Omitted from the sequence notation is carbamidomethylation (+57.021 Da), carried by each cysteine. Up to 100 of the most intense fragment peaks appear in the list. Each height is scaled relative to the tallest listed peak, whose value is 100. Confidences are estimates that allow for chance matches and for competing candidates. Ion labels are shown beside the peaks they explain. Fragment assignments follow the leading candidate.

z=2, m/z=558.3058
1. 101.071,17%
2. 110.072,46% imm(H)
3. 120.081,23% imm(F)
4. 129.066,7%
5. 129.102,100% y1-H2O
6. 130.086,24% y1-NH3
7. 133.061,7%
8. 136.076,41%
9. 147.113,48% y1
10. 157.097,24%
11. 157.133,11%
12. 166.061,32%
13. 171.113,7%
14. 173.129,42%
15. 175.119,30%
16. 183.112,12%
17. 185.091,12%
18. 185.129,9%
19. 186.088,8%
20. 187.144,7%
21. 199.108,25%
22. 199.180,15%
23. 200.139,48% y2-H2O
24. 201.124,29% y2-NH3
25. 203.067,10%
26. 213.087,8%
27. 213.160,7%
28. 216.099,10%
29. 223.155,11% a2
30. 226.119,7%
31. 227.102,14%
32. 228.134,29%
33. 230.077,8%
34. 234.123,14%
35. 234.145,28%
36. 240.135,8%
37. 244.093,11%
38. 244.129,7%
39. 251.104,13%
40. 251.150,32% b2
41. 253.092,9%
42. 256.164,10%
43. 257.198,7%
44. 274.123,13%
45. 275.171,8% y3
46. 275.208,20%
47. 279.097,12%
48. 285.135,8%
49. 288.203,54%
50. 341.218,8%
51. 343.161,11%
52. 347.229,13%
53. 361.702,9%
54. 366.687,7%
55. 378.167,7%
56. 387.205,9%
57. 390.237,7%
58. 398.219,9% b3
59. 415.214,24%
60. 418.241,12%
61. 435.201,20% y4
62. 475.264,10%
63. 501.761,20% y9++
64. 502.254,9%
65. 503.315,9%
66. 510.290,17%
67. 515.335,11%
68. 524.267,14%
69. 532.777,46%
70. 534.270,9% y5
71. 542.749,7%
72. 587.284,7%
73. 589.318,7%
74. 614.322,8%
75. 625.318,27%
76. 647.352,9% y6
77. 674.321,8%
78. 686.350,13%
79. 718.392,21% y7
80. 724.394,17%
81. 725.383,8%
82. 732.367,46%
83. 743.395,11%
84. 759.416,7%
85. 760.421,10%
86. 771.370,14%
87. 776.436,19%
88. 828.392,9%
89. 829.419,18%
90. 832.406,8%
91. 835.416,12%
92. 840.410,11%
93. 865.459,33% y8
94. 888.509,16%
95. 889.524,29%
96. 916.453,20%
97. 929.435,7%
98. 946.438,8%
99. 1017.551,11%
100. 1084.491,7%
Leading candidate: IHFALVCGAK
Certainty: firm
Other contenders: nothing close
Elemental formula: C51H82N14O12S | Precursor error: +1.2 ppm | Cleavages seen: 8 of 9 | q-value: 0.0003 | Measured neutral mass: 1114.597 Da

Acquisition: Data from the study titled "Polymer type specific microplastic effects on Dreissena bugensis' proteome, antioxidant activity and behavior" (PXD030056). The sample under study is from Dreissena rostriformis bugensis. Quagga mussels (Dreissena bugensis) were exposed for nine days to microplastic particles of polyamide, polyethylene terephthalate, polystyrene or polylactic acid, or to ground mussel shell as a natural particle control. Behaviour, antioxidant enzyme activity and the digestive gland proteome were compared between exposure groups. Digest: trypsin. The instrument in this experiment was Q Exactive HF-X.